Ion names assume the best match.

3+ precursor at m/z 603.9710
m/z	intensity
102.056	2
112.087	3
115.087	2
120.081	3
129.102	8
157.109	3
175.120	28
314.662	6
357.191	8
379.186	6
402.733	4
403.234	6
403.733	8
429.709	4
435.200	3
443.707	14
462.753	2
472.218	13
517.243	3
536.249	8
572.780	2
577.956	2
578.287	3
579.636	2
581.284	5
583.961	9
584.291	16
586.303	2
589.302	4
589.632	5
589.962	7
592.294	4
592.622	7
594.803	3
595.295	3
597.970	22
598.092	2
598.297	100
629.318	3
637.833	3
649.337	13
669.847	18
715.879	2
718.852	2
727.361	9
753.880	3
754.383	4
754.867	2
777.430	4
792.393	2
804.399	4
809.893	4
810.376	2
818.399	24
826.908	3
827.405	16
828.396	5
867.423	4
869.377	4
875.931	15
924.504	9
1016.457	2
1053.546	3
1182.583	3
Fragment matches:
102.056: imm. E
112.087: imm. R-NH3
120.081: imm. F
157.109: y1-H2O
175.120: y1
314.662: b5++
357.191: b3
379.186: b6++
435.200: y3
443.707: b7++
462.753: y7++
472.218: b4
517.243: b8++
536.249: y4
572.780: b9-NH3++
581.284: b9++
597.970: prec-H2O+++
598.297: prec-NH3+++
629.318: b10-NH3++
637.833: b10++
649.337: y5
669.847: y10++
718.852: y11-NH3++
727.361: y11++
753.880: b12++
754.383: b12++ iso1
777.430: y6
809.893: b13-NH3++
818.399: b13++
827.405: y13++
869.377: b7-NH3
924.504: y7
1016.457: b8-NH3
1053.546: y8
1182.583: y9
Best candidate: RAEDREEFKLTMER
ID confidence: confident, 99%
Theoretical neutral mass: 1808.8839 Da
Share of listed intensity explained: 71%
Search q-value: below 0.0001
Source protein: Carbamoyl phosphate synthase large chain (carB, A0A1M6BTE4)
Precursor neutral mass: 1808.891 Da

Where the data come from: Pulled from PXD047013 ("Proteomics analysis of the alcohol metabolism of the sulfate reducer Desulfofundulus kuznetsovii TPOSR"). Species of origin: Desulfofundulus sp. TPOSR. Sample details: strain: TPOSR (DSM 110707); genome: GCF_011393055.1; material: cells; treatment: lactate (20 mM) as electron donor; time: mid-exponential phase. Proteins were digested with trypsin. The measurements used Orbitrap Exploris 480 as the mass spectrometer and HCD for fragmentation.